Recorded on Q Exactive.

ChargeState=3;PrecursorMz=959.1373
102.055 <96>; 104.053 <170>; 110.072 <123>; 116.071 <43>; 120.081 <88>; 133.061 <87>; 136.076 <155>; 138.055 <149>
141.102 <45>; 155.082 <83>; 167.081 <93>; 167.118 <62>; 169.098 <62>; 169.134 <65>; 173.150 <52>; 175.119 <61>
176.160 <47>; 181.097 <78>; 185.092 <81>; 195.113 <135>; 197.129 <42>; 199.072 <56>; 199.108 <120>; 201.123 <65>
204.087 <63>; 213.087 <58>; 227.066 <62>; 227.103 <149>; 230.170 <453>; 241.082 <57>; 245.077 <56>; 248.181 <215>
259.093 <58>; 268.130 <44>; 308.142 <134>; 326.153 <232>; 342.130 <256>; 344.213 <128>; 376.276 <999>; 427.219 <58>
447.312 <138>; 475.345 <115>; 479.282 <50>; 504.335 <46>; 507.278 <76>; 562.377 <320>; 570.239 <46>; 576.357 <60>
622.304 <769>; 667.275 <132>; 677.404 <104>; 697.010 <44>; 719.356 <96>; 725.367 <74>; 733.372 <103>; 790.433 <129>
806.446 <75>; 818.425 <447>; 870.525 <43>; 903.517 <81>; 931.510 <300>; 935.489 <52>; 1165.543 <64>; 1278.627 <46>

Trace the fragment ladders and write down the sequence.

With m/z 959.1373 and charge 3+, the precursor has a neutral mass of 2874.390 Da.

y ladder, starting at 19.018 for water plus a proton, read from the C-terminus:
y1 376.276: +357.258 = K(+229.16)
y2 475.345: +99.069 = V
y3 562.377: +87.032 = S
y4 677.404: +115.027 = D
y5 806.446: +129.042 = E
y6 935.489: +129.043 = E
y8 1165.543: +230.054 = a gap consistent with D + D
y9 1278.627: +113.084 = L/I
Step from the last y ion to MH+: 1596.77 = an unassigned stretch

b series, N-terminal residue first, counted from a proton (1.007):
b1 344.213: +343.206 = N with the terminal +229.16
b2 507.278: +163.065 = Y
b3 622.304: +115.026 = D
b4 719.356: +97.052 = P
b5 818.425: +99.069 = V
b6 931.510: +113.085 = L/I

From b 931.510, y 1278.627 and the neutral mass: 666.27 = an unassigned stretch

Partial sequence: (tmt)-NYDPVL{666.27}L{230.054}EEDSVK(tmt). I and L are not distinguished.

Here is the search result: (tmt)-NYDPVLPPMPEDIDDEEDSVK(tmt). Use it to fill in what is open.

666.27 = PPMPED (calculated 666.268)
230.054 = DD (calculated 230.054)
Total: 2874.389 Da calculated, 2874.390 Da from the precursor.

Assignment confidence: 0.99
Peak identities:
y1 376.276
b3 622.304
tag ion 230.170
b5 818.425
y3 562.377
b6 931.510
internal PED 342.130
internal PPM 326.153
immonium M 104.053
immonium Y 136.076
internal PE 227.103
internal PP 195.113
internal PPMPED 667.275
a5 790.433
b1 344.213
internal PE-CO 199.108
y2 475.345
y4 677.404
immonium E 102.055
b4 719.356
a6 903.517
internal DP-CO 185.092
b2 507.278
y5 806.446
internal PV-CO 169.134
y8 1165.543
internal ED-H2O 227.066
internal PP-CO 167.118
internal EE 259.093
internal DP 213.087
internal EE-H2O 241.082
internal ED 245.077
y6 935.489
a2 479.282
internal PEDID 570.239
y9 1278.627
internal PV 197.129